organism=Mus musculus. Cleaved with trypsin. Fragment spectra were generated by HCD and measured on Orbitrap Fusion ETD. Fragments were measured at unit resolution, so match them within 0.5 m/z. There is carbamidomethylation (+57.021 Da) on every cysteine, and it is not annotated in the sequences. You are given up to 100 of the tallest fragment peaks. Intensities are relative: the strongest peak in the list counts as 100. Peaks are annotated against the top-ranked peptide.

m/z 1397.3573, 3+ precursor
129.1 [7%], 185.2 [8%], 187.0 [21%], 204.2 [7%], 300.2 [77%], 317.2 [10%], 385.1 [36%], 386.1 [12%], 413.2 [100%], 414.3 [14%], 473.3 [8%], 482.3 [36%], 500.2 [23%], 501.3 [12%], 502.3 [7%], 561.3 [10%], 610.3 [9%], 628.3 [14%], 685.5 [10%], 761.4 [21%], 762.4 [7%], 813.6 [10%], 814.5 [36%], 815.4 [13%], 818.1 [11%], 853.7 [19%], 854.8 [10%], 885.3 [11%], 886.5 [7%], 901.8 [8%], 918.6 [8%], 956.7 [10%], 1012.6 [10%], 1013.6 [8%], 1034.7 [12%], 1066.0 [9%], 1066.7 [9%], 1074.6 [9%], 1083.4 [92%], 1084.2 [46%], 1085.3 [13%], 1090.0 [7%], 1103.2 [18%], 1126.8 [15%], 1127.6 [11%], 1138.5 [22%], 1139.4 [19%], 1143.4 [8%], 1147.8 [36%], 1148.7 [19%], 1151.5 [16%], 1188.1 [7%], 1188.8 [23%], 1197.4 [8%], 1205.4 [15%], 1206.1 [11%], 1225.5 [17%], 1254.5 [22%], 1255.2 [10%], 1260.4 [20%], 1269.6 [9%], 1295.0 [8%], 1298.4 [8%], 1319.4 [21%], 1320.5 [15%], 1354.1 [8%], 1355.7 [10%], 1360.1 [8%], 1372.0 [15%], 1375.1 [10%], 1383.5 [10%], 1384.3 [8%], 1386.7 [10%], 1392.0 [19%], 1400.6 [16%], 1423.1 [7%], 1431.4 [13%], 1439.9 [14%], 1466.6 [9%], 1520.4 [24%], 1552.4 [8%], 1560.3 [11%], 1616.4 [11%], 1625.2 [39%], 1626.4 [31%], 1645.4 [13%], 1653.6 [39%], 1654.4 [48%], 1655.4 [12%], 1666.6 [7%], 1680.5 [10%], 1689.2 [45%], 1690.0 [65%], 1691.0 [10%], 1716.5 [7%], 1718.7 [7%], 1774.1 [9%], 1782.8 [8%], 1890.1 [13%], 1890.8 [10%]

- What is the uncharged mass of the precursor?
  4189.050 Da [(m/z − 1.00728) × 3].

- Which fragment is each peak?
  129.1 = y1-H2O, 185.2 = b2, 204.2 = y2, 300.2 = b3, 317.2 = y3, 413.2 = b4, 414.3 = b4+i, 500.2 = b5, 561.3 = y5, 610.3 = b6-H2O, 628.3 = b6, 761.4 = y7, 762.4 = y7+i, 814.5 = b7, 815.4 = b7+i, 818.1 = y15²⁺, 853.7 = y16²⁺, 885.3 = b8, 886.5 = b8+i, 1034.7 = y19²⁺, 1083.4 = y20²⁺, 1147.8 = y21²⁺, 1151.5 = y11, 1205.4 = y22²⁺, 1269.6 = b23-H2O²⁺, 1319.4 = y24²⁺, 1383.5 = y25²⁺, 1439.9 = y26²⁺, 1520.4 = b27²⁺, 1625.2 = y29²⁺, 1653.6 = y30²⁺, 1689.2 = y31²⁺

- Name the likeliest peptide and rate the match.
  (ac)-AADISQWAGPLCLQEVDEPPQHALRVDYAGVTVDELGK, almost certain, 99%